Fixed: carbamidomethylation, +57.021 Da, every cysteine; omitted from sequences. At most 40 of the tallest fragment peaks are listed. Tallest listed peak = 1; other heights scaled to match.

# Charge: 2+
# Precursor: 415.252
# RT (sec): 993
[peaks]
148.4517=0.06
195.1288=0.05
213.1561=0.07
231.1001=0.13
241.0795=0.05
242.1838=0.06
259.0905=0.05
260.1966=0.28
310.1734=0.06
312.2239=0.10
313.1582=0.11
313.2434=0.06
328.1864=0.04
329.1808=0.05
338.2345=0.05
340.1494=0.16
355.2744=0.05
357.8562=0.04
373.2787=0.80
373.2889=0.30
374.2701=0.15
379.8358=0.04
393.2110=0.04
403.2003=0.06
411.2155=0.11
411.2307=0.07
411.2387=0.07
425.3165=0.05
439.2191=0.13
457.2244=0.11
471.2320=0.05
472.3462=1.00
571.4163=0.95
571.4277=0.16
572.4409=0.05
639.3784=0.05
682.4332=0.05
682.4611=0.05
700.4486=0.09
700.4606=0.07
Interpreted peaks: 260.1966 (y_2 +LK), 373.2787 (y_3 +L), 472.3462 (y_4 +V), 571.4163 (y_5 +V), 700.4606 (y_6 +E), 259.0905 (b_2 +EE), 457.2244 (b_4 +VV), 242.1838 (y_2-H2O), 682.4332 (y_6-H2O), 241.0795 (b_2-H2O), 340.1494 (b_3-H2O), 439.2191 (b_4-H2O), 231.1001 (a_2), 310.1734 (int. EVV-H2O), 312.2239 (int. VVL), 328.1864 (int. EVV)
Leading candidate: EEVVLLK 99%
Elemental formula: C38H68N8O12
Theoretical neutral mass: 828.4957 Da
Matched intensity: 68%
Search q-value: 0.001
Protein: Elongation factor Ts (tsf, Q9A704)
Location: 248-254
Precursor neutral mass: 828.489 Da
Peptide ends: one end was not made by the enzyme
Stretches of unproven order: L6-K7

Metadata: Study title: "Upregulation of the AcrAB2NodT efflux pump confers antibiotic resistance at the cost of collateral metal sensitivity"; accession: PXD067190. Sample organism: Caulobacter vibrioides. The study asks what physiological cost comes from constitutive upregulation of the AcrAB2NodT efflux pump in a Caulobacter vibrioides tipR deletion mutant, which is sensitive to copper and other transition metals. Whole-cell proteomes of exponential-phase cultures, treated with copper for one hour, were analysed by LC-MS/MS. Conditions of this sample: material: whole cells (total protein fraction). The digesting enzyme was trypsin. Spectra from timsTOF Pro.